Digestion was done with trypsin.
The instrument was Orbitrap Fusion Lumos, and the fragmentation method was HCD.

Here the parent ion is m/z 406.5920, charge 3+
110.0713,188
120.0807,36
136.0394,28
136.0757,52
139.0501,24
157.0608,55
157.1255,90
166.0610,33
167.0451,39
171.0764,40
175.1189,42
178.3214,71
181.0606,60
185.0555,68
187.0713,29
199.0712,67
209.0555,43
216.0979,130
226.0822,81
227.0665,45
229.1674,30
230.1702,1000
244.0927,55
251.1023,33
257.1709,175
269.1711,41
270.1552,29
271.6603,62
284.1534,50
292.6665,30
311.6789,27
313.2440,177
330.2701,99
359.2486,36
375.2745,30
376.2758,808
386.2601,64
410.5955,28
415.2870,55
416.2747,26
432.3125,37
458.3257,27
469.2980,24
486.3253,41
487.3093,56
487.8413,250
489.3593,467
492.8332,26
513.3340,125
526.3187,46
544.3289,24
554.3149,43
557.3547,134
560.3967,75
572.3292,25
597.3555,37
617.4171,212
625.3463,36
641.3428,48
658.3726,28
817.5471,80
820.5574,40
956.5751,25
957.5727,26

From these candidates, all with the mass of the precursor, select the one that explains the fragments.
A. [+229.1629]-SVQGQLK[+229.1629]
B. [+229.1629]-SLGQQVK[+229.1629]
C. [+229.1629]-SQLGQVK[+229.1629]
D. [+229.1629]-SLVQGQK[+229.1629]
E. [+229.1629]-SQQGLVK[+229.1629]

Answer: A

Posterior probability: 0.90
Peak labels: 230.1702 [tag ion]; 359.2486 [y1-NH3]; 376.2758 [y1]; 416.2747 [b2]; 489.3593 [y2]; 526.3187 [b3-H2O]; 544.3289 [b3]; 617.4171 [y3]